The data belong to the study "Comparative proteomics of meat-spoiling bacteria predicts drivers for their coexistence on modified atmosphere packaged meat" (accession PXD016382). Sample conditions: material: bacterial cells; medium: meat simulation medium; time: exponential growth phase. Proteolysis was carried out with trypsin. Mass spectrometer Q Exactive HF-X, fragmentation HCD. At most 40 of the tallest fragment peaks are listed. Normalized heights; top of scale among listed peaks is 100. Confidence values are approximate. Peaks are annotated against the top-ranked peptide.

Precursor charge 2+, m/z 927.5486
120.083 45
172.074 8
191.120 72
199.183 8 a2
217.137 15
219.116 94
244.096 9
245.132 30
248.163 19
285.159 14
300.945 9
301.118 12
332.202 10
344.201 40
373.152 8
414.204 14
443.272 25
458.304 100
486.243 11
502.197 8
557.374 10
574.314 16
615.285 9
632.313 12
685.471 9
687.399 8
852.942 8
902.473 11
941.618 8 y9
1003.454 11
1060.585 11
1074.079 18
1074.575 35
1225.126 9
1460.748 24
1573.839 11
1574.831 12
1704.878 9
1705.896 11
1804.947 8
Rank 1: ILESENNILLVALLGDK (prob. 60%)